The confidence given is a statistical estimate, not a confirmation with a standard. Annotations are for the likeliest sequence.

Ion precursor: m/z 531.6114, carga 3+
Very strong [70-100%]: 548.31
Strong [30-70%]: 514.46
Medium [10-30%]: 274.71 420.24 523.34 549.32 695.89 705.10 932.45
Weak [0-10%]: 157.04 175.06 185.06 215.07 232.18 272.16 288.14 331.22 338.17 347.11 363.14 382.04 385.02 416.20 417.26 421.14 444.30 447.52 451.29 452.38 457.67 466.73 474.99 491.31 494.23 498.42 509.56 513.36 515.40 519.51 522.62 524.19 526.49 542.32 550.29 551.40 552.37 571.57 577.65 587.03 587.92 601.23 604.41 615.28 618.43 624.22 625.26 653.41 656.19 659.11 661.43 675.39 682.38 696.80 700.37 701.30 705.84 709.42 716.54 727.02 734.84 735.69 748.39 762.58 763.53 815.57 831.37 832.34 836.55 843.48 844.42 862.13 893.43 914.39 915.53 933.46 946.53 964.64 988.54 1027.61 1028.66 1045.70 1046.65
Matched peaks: 338.17 is y2 +YR, 451.29 is y3 +L, 548.31 is y4 +P, 274.71 is y4++, 661.43 is y5 +L, 331.22 is y5++, 762.58 is y6 +T, 447.52 is y7++ +M, 705.10 is y11++, 185.06 is b2 +AI, 700.37 is b6, 831.37 is b7 +M, 416.20 is b7++, 932.45 is b8 +T, 523.34 is b9++ +L, 695.89 is y11-H2O++, 914.39 is b8-H2O, 514.46 is b9-H2O++, 549.32 is y4 isotope, 701.30 is b6 isotope, 763.53 is y6 isotope, 832.34 is b7 isotope, 915.53 is b8-H2O isotope, 933.46 is b8 isotope
Ranking:
* AIWDDVMTLPLYR, secure
Monoisotopic mass: 1591.8069 Da
Error: +3.5 ppm
Explained intensity: 66%
Backbone bonds with an ion: 7 of 12
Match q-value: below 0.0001
Residues the ladder does not order: A1-I2, W3-V6, Y12-R13

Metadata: The material is from Cutibacterium granulosum DSM 20700. Enzyme: trypsin. Instrument: Orbitrap Fusion Lumos; fragmentation: CID. Expect fragment mass errors of up to 0.5 m/z.